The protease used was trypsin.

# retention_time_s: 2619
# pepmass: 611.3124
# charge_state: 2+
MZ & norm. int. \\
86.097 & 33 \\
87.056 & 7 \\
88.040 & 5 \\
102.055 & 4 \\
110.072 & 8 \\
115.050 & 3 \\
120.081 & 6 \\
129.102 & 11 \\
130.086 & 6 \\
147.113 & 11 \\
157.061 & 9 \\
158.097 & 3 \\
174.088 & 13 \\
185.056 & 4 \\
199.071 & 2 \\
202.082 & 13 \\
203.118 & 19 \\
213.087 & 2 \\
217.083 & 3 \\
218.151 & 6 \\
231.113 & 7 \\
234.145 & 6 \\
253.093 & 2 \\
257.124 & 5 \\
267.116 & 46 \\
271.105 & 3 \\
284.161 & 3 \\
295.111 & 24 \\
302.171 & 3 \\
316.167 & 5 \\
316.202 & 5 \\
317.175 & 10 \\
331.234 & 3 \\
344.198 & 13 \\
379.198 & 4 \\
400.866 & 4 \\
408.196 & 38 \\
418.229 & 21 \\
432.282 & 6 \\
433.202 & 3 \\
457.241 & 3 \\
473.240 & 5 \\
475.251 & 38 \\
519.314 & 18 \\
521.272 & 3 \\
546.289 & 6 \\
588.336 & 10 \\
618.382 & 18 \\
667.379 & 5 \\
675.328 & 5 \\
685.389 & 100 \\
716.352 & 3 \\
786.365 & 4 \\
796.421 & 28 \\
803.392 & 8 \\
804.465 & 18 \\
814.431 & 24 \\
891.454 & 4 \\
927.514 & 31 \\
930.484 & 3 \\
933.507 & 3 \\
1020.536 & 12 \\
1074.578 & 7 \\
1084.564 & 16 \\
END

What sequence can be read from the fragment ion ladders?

The neutral mass calculated from the precursor m/z 611.3124 and charge 2+ is 1220.610 Da.

The y series is read from the C-terminus and starts from water plus a proton (19.018):
y1 147.113: +128.095 = K
y2 234.145: +87.032 = S
y4 418.229: +184.084 = a gap consistent with P + S
y5 475.251: +57.022 = G
y6 588.336: +113.085 = L/I
y7 685.389: +97.053 = P
y8 814.431: +129.042 = E
y9 927.514: +113.083 = L/I
y10 1074.578: +147.064 = F
Subtracting the last y ion from MH+: 147.04 = M(+15.99)

b series read N-terminus first; origin at a proton (1.007):
b2 295.111: +294.104 = a gap consistent with F + M(+15.99), or M + Y
b3 408.196: +113.085 = L/I

Partial sequence: M[Oxidation]FLEPLG[184.084 Da]SK. Read L as L or I.

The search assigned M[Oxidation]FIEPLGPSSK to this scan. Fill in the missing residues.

- PS: calculated 184.085, observed 184.084
Calculated mass 1220.611 Da; observed 1220.610 Da.

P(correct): 0.99
Annotated peaks: y(7)+ at 685.389; a(2)+ at 267.116; b(3)+ at 408.196; y(5)+ at 475.251; immonium L/I at 86.097; y(9)+ at 927.514; y(8)-H2O+ at 796.421; b(2)+ at 295.111; y(8)+ at 814.431; y(4)+ at 418.229; b(3)-CH4SO+ at 344.198; y(1)+ at 147.113; y(1)-H2O+ at 129.102; y(6)+ at 588.336; b(2)-CH4SO+ at 231.113; y(10)+ at 1074.578; immonium F at 120.081; y(2)+ at 234.145; y(1)-NH3+ at 130.086; y(7)-H2O+ at 667.379; b(4)-CH4SO+ at 473.240; immonium E at 102.055; y(5)-H2O+ at 457.241